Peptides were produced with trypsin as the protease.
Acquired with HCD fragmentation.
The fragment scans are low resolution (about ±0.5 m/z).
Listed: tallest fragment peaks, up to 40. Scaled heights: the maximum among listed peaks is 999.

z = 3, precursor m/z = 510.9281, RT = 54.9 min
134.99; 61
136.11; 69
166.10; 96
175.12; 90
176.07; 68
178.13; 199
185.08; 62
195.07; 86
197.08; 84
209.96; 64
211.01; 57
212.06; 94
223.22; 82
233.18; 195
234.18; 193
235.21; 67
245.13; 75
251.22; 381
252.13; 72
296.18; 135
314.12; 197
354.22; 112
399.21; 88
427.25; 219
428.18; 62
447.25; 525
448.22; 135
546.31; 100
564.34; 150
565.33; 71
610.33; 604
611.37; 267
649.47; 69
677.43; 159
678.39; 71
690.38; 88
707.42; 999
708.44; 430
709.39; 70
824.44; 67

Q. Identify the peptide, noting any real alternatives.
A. LHPSELFPYGQSR
P(correct): 99%

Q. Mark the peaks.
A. immonium Y (136.11), y1 (175.12), a2 (223.22), b2-H2O (233.18), y2-NH3 (245.13), b2 (251.22), y6++ (354.22), y4 (447.25), y4 isotope (448.22), b5-H2O (546.31), b5 (564.34), b5 isotope (565.33), y5 (610.33), y5 isotope (611.37), b6 (677.43), b6 isotope (678.39), y6-NH3 (690.38), y6 (707.42), y6 isotope (708.44), b7 (824.44)

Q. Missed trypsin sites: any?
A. None.

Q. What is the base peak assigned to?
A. For m/z 707.42, the assignment is y6: the last 6 residues (PYGQSR), charge 1+.